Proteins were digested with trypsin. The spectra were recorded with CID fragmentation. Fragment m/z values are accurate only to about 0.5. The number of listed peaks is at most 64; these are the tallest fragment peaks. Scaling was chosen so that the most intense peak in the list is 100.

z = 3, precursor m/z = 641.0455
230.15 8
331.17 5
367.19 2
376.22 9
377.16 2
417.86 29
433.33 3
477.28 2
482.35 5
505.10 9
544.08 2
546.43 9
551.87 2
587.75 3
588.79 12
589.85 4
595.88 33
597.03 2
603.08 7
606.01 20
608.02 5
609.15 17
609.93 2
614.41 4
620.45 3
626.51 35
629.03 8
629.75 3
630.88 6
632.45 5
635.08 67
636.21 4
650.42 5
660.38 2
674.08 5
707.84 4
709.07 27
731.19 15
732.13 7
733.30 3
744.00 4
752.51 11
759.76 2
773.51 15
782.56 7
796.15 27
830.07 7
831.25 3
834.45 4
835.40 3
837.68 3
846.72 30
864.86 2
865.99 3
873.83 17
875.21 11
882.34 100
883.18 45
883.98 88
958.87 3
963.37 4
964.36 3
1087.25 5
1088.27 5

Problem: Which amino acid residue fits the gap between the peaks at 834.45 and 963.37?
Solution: Subtraction gives 128.92, which matches the residue mass of glutamate (E) (129.04).

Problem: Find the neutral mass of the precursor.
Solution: Neutral mass: 1920.115 Da; formula: (m/z − 1.00728) × 3.

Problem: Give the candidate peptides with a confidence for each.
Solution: [TMT6plex]-TSSPEVQETK[TMT6plex]K[TMT6plex] [99%]

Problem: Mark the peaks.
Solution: 376.22 -> y1, 834.45 -> y3, 963.37 -> y4, 546.43 -> y5++, 595.88 -> y6++, 660.38 -> y7++, 709.07 -> y8++, 752.51 -> y9++, 796.15 -> y10++, 331.17 -> b1, 505.10 -> b3, 731.19 -> b5, 773.51 -> b10++, 417.86 -> y3++ or b2, 635.08 -> prec-H2O+++, 377.16 -> y1 isotope, 732.13 -> b5 isotope, 964.36 -> y4 isotope

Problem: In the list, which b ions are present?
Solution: b1, b3, b5 and b10.

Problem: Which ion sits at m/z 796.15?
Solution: Ion: y10++. m/z: 796.15. Corresponds to the last 10 residues (SSPEVQETKK), charge 2+.